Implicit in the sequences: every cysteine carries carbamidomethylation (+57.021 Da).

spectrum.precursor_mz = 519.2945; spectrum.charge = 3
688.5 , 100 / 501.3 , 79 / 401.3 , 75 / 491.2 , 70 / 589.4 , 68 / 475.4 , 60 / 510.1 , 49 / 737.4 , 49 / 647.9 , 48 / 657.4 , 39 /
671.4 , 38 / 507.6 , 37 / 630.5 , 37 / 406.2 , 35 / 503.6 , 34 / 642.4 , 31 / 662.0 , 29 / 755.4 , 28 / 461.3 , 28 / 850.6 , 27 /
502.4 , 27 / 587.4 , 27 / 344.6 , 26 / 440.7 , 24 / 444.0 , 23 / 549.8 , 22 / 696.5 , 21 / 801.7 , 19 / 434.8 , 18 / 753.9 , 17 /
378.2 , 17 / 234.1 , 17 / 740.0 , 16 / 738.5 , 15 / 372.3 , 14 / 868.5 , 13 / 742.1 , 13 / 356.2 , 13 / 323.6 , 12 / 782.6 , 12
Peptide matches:
1. EIGNDLLIVQNLSK (confidence 0.99)
Precursor mass error: -0.0 ppm
Intensity explained: 41%
Bond coverage: 7 of 13
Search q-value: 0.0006
Protein's organism: Staphylococcus aureus
Order taken from the database: E1-I2, G3-L6, N11-L12, S13-K14
Interpreted peaks: y2 = 234.1 | b7++ = 378.2 | y7++ = 401.3 | b8++ = 434.8 | y4 = 461.3 | b9-H2O++ = 475.4 | y5 = 589.4 | b6 = 642.4 | y12++ = 657.4 | b12++ = 662.0 | y6 = 688.5 | b13-H2O++ = 696.5 | b7 = 755.4 | b8 = 868.5

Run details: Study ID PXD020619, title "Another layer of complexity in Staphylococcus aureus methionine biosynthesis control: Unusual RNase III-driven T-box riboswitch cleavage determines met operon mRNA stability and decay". This sample is of Staphylococcus aureus subsp. aureus str. Newman origin. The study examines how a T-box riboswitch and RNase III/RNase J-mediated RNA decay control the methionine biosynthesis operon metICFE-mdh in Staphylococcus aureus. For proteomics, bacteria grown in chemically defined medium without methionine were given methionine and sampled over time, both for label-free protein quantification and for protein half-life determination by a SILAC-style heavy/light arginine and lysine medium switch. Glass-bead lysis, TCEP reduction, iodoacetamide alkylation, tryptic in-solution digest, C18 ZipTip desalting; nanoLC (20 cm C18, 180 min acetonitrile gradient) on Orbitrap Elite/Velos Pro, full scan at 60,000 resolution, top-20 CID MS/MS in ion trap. The digest was prepared with trypsin. The fragment scans are low resolution (about ±0.5 m/z).